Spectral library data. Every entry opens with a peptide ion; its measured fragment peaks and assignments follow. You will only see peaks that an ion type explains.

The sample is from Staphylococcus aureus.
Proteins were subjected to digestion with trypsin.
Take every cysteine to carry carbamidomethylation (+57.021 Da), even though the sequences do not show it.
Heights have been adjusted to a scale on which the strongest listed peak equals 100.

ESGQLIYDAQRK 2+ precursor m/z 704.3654
102.056 11 a1
129.103 59 y1-H2O
147.114 12 y1
273.120 36 internal SGQ
384.150 44 b4-H2O
402.164 19 b4
497.234 23 b5-H2O
502.308 37 y4
515.247 22 b5
617.336 18 y5
695.362 19 p-H2O²⁺
780.400 100 y6
893.487 71 y7
1006.554 43 y8
Confidence: 0.99

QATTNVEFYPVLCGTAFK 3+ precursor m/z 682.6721
147.113 8 y1
169.134 25 internal PV-CO
197.129 15 internal PV
294.182 6 y2
310.212 5 internal PVL
365.219 5 y3
496.765 28 y9²⁺
498.228 6 b5-H2O
499.215 5 b5-NH3
516.241 8 b5
523.288 12 y5
578.298 6 y10²⁺
597.302 7 b6-H2O
598.285 19 b6-NH3
615.311 10 b6
726.342 15 b7-H2O
727.332 12 b7-NH3
744.352 23 b7
796.402 49 y7
873.408 13 b8-H2O
874.401 11 b8-NH3
891.421 15 b8
895.470 19 y8
974.512 5 y9-H2O
992.523 100 y9
1155.588 9 y10
1302.656 5 y11
Confidence: 0.99